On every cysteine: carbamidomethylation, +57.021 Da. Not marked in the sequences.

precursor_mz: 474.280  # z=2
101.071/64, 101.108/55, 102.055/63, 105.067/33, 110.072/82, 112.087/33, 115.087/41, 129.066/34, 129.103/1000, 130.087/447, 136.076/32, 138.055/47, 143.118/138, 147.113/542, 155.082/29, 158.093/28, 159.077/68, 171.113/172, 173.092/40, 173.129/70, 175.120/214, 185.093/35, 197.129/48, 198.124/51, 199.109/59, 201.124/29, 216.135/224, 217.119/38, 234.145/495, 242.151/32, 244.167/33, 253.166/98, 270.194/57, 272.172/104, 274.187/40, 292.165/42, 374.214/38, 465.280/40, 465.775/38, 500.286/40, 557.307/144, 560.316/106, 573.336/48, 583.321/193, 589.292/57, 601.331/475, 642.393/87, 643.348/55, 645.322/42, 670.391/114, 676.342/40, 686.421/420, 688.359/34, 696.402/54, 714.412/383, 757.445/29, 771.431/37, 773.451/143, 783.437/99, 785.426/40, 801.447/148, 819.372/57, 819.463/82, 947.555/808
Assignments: {"147.113": "y1 +K", "234.145": "y2 +S", "270.194": "b2 +LR", "500.286": "b4 +ET", "601.331": "b5 +T", "714.412": "b6 +I", "801.447": "b7 +S", "129.103": "y1-H2O", "130.087": "y1-NH3", "216.135": "y2-H2O", "217.119": "y2-NH3", "253.166": "b2-NH3", "583.321": "b5-H2O", "292.165": "b5-H2O^2+", "696.402": "b6-H2O", "783.437": "b7-H2O", "573.336": "a5", "686.421": "a6", "773.451": "a7", "465.280": "parent-H2O^2+", "947.555": "parent", "173.129": "int. IS-CO", "201.124": "int. IS", "101.108": "imm. K", "102.055": "imm. E", "112.087": "imm. R-NH3"}
Interpretation: LRETTISK
Assignment confidence: confident, 99%
Modifications: none; Theoretical neutral mass: 946.5447 Da; Intensity explained: 71%; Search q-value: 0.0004; Protein's organism: Homo sapiens; Order taken from the database: L1-R2, E3-T4

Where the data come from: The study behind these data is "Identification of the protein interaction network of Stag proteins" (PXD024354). The sample was obtained from Homo sapiens. The study maps chromatin-bound STAG1 (SA1) interaction partners in HCT116 cells with and without acute auxin-induced RAD21 (cohesin) degradation. SA1 immunoprecipitations from untreated, auxin-treated, control siRNA and SA1 siRNA cells, plus IgG mock pulldowns, were compared by label-free quantification in three biological replicates. Conditions of this sample: strain: HCT116 RAD21-mAID-mClover OsTIR1; material: chromatin-bound protein immunoprecipitate. Proteolysis was carried out with trypsin. Data were collected on Q Exactive. The peak lists were processed by MaxQuant, which moves fragments of known charge to their 1+ m/z.